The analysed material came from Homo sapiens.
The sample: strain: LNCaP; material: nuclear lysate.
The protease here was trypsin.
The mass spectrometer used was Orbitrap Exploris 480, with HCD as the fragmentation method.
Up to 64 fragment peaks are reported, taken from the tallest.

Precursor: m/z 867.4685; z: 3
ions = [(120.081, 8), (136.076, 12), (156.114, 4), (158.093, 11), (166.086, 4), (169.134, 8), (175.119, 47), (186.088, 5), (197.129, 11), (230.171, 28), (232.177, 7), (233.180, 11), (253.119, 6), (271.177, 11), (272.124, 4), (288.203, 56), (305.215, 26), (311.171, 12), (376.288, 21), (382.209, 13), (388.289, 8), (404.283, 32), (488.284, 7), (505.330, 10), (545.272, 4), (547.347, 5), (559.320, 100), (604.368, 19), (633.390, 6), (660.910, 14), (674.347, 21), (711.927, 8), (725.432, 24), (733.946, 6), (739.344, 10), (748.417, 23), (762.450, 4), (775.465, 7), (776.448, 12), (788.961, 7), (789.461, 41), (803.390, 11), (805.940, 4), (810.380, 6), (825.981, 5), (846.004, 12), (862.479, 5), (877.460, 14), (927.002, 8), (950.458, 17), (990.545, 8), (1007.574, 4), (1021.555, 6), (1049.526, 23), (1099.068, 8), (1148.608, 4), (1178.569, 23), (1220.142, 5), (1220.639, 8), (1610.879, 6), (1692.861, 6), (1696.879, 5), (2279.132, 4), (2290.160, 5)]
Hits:
#1 (+304.21)-VTQDELK(+304.21)EVFEDAAEIR | very high
Chemical formula: C102[13C]14H188N24[15N]4O38
Precursor error: -5.9 ppm
Share of listed intensity explained: 62%
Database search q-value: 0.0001
Organism: Homo sapiens
Neutral mass: 2599.384 Da
Order not fixed by the main ion series: A14-E15
Fragment assignments:
120.081	imm(F)
158.093	y1-NH3+
175.119	y1+
271.177	y2-NH3+
272.124	int AAE
288.203	y2+
305.215	whole tag
376.288	a1+
404.283	b1+
488.284	y4+
505.330	b2+
559.320	y5+
633.390	b3+
674.347	y6+
711.927	b7++
748.417	b4+
776.448	b8++
803.390	y7+
805.940	y11++
825.981	b9++
862.479	y12++
877.460	b5+
927.002	y13++
950.458	y8+
990.545	b6+
1021.555	b12++
1049.526	y9+
1099.068	y16++
1178.569	y10+
1610.879	y11+